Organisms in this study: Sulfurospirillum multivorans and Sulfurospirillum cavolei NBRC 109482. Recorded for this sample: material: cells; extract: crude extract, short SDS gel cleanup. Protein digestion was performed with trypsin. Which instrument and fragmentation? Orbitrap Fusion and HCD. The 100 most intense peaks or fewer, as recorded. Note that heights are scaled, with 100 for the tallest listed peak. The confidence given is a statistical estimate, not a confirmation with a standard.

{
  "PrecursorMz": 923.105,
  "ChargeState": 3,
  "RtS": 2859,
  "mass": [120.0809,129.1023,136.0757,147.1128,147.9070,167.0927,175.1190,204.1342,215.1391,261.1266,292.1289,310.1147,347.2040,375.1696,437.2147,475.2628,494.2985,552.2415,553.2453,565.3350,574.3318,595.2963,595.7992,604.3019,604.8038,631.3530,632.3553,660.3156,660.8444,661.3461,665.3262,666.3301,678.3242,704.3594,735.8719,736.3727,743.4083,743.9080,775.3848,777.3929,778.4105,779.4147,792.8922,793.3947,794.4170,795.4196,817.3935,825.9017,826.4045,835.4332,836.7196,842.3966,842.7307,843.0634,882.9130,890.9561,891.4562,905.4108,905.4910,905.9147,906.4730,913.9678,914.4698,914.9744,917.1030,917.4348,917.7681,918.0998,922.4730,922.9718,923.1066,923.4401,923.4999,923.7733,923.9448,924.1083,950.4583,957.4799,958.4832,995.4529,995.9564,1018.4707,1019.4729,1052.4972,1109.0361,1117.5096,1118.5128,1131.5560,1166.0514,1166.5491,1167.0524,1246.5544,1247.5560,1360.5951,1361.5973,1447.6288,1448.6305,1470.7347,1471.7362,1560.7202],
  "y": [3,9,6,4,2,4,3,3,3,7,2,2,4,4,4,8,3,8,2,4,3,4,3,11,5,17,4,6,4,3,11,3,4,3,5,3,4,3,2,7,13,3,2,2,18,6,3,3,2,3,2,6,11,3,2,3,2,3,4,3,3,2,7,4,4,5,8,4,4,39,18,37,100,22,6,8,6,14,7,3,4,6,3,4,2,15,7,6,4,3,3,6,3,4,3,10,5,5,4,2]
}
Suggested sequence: IEH[Carbamidomethyl]DLIGDKEISNEC[Carbamidomethyl]YYGVQTAR (fair, 70%); another sequence or form (speculative, 30%)
Labelled peaks: y1 at 175.1190, y3 at 347.2040, y4 at 475.2628, y5 at 574.3318, y6 at 631.3530, y7 at 794.4170, y8 at 957.4799, y9 at 1117.5096, y10 at 1246.5544, y11 at 1360.5951, y12 at 1447.6288, y13 at 1560.7202, y17(2+) at 995.4529, y20(2+) at 1166.0514, y21(3+) at 842.3966, b3 at 437.2147, b4 at 552.2415, b5 at 665.3262, b6 at 778.4105, b7 at 835.4332, b8 at 950.4583, b10(2+) at 604.3019, b11(2+) at 660.8444, b12(2+) at 704.3594, b14(2+) at 825.9017, y7-NH3 at 777.3929, b10-H2O(2+) at 595.2963, b14-NH3(2+) at 817.3935, a2 at 215.1391, prec-H2O(3+) at 917.1030, prec(3+) at 923.1066, H[Carbamidomethyl]D internal at 310.1147, Imm-Y at 136.0757, b4 M+1 at 553.2453, b10-H2O(2+) M+1 at 595.7992, b10(2+) M+1 at 604.8038, y6 M+1 at 632.3553, b11(2+) M+1 at 661.3461, b5 M+1 at 666.3301, b6 M+1 at 779.4147, y7 M+1 at 795.4196, b14(2+) M+1 at 826.4045, y21(3+) M+1 at 842.7307, y21(3+) M+2 at 843.0634, prec-H2O(3+) M+1 at 917.4348, prec-H2O(3+) M+2 at 917.7681, prec-H2O(3+) M+3 at 918.0998, prec(3+) M+1 at 923.4401, prec(3+) M+2 at 923.7733, prec(3+) M+3 at 924.1083, y8 M+1 at 958.4832, y17(2+) M+1 at 995.9564, y9 M+1 at 1118.5128, y20(2+) M+1 at 1166.5491, y20(2+) M+2 at 1167.0524, y10 M+1 at 1247.5560, y11 M+1 at 1361.5973, y12 M+1 at 1448.6305